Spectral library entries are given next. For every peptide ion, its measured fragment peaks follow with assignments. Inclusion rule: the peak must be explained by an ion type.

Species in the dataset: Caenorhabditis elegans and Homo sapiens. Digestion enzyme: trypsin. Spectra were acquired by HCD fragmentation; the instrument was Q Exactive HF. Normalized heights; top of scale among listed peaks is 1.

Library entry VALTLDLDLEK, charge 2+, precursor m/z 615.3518
86.096 [1.000] [immonium L/I]
102.055 [0.088] [immonium E]
129.102 [0.148] [y1-H2O]
130.086 [0.067] [y1-NH3]
143.118 [0.195] [a2]
147.113 [0.138] [y1]
171.112 [0.256] [b2]
330.165 [0.037] [internal-TLD]
342.202 [0.030] [internal-LDL]
344.147 [0.044] [internal-DLD]
389.238 [0.048] [y3]
457.228 [0.048] [internal-LDLD]
504.269 [0.041] [y4]
617.353 [0.054] [y5]
732.376 [0.073] [y6]
845.467 [0.067] [y7]
946.516 [0.106] [y8]
1059.598 [0.049] [y9]
Est. probability: 99%

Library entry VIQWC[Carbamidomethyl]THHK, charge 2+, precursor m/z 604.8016
84.044 [0.392] [immonium Q-NH3]
84.081 [0.460] [immonium K-NH3]
86.096 [1.000] [immonium L/I]
101.071 [0.647] [immonium Q]
110.071 [0.332] [immonium H]
129.102 [0.464] [y1-H2O]
130.086 [0.213] [y1-NH3]
147.113 [0.472] [y1]
185.165 [0.915] [a2]
213.160 [0.234] [b2]
242.150 [0.071] [internal-IQ]
266.159 [0.104] [y2-H2O]
275.126 [0.085] [internal-HH]
284.172 [0.189] [y2]
341.218 [0.125] [b3]
421.231 [0.095] [y3]
490.214 [0.100] [y7-NH3(2+)]
522.275 [0.076] [y4]
682.303 [0.176] [y5]
868.388 [0.255] [y6]
978.440 [0.069] [y7-H2O]
979.427 [0.164] [y7-NH3]
996.443 [0.093] [y7]
Est. probability: 99%

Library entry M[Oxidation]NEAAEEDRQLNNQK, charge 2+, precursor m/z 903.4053
147.114 [0.199] [y1]
258.145 [0.289] [y2-NH3]
262.085 [0.641] [b2]
275.173 [0.222] [y2]
389.211 [0.294] [y3]
391.126 [0.611] [b3]
871.411 [1.000] [precursor-CH4SO(2+)]
1273.596 [0.281] [y10]
1344.664 [0.407] [y11]
1415.693 [0.248] [y12]
Est. probability: 99%